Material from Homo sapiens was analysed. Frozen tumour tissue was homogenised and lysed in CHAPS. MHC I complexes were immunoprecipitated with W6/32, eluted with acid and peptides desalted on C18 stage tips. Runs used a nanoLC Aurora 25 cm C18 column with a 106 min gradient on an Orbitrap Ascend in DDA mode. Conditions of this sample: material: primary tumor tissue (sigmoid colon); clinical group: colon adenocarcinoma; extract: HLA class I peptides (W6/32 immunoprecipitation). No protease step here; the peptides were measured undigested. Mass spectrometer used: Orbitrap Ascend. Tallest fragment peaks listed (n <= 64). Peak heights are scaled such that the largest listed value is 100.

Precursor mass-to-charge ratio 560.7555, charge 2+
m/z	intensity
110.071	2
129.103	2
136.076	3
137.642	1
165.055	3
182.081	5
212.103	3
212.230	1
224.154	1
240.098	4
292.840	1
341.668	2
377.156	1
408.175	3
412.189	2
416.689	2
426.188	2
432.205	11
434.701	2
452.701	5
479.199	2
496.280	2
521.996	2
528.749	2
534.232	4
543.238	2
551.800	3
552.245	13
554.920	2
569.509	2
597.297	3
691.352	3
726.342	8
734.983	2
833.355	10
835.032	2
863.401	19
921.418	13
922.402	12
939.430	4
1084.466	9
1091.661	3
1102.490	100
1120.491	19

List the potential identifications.
QEHERSTAY (prob. 0.99)

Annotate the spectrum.
863.401 y7 | 552.245 precursor-NH3++ | 921.418 b8-H2O | 922.402 b8-NH3 | 432.205 y7++ | 726.342 y6 | 182.081 y1 | 939.430 b8 | 240.098 b2-H2O | 136.076 imm Y | 597.297 y5 | 426.188 b7-NH3++ | 434.701 b7++ | 110.071 imm H | 377.156 b3-H2O

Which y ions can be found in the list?
y1, y5, y6 and y7.

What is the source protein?
Hippocampus abundant transcript-like protein 1 (MFSD14B, Q5SR56), residues 160 to 168.

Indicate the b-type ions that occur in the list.
b7 and b8.